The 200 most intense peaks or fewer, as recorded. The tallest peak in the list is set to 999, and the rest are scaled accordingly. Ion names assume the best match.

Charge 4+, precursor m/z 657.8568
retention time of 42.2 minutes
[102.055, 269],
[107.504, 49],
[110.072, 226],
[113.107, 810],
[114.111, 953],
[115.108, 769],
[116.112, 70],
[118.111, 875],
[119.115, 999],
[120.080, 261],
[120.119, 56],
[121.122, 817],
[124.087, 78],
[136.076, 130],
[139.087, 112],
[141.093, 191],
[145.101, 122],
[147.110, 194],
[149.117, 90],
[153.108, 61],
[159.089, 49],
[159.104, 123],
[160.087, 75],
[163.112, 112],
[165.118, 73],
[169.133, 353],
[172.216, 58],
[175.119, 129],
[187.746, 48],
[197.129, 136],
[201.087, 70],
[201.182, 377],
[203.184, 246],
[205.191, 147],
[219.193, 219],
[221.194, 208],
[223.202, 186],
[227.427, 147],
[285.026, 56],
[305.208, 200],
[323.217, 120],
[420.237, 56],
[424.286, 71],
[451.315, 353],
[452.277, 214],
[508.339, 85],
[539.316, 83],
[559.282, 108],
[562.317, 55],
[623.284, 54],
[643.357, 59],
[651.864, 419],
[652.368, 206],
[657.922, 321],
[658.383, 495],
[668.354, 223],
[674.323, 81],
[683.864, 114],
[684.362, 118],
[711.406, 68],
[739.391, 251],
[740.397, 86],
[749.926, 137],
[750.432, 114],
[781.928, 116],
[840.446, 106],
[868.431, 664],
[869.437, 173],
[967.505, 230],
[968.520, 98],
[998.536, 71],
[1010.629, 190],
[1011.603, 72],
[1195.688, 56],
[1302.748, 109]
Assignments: immonium E 102.055 | reporter ion 113.107 | reporter ion 114.111 | reporter ion 115.108 | reporter ion 116.112 | reporter ion 118.111 | reporter ion 119.115 | reporter ion 120.119 | reporter ion 121.122 | y1 175.119 | a1 424.286 | b1 452.277 | b2 539.316 | y5-64 559.282 | y5 623.284 | y9-64^2 651.864 | y9-64^2+i 652.368 | b3 668.354 | y9^2 683.864 | y9^2+i 684.362 | b4 739.391 | b4+i 740.397 | y11-64^2 749.926 | y11-64^2+i 750.432 | y11^2 781.928 | b5 868.431 | b5+i 869.437 | b6 967.505
Match: [iTRAQ8plex]-FSEAEVVPVPVK[iTRAQ8plex]DM[Oxidation]ETAR [99%]
Modifications: an iTRAQ 8-plex tag on the N-terminus, an iTRAQ 8-plex tag on K12 and oxidation on M14
Molecular formula: C102[13C]14H190N28[15N]2O36S
Calculated monoisotopic mass: 2627.4090 Da
Protein's organism: Capra hircus
Neutral mass: 2627.398 Da

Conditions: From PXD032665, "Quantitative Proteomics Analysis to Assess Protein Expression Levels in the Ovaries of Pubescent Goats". Taxon: Capra hircus. Sample details: strain: Anhui white goat; material: ovary; itraq mix: prepubertal and pubertal ovaries. The digesting enzyme was trypsin. Spectra from Q Exactive HF.